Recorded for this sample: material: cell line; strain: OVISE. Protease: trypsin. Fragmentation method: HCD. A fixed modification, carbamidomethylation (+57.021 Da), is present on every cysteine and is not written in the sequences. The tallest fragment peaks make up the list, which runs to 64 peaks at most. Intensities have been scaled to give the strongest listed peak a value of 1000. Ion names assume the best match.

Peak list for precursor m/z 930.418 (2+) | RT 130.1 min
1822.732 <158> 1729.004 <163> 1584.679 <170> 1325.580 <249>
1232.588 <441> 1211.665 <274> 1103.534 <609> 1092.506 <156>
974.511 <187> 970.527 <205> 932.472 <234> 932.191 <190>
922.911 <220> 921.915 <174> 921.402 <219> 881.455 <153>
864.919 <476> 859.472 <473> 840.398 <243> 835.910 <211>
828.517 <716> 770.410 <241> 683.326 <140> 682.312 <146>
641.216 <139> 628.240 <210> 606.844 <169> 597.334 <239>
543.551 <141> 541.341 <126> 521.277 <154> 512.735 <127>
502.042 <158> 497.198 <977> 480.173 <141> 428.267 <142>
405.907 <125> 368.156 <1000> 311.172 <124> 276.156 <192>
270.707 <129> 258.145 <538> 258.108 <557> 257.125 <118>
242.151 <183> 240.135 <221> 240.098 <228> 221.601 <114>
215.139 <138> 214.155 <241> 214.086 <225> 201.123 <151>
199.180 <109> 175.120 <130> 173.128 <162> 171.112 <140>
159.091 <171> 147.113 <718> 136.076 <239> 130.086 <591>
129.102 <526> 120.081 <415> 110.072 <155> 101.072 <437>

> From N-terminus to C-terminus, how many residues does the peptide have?
The peptide is 14 residues long.

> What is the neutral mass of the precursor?
1858.821 Da, the result of (m/z minus 1.00728) times 2.

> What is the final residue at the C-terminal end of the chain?
That is lysine (K).

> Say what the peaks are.
b3 = 368.16; b4 = 497.20; y1 = 147.11; y8 = 1103.53; y1-NH3 = 130.09; int. QE = 258.11; y2-H2O = 258.15; y1-H2O = 129.10; y6 = 859.47; y9 = 1232.59; imm Q = 101.07; b2 = 240.10; precursor-H2O 2+ = 921.40; b5 = 628.24; y2 = 276.16; y7 = 974.51; precursor-NH3 2+ = 921.92; imm W = 159.09; b12 = 1584.68; y10 2+ = 682.31; b4-NH3 = 480.17; int. QQ = 257.13

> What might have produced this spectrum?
{"[-17.0265]-QQQEMEEDQRWLEK": "very strong"}

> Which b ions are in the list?
b2, b3, b4, b5 and b12.

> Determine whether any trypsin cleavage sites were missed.
Yes, 1: after R10.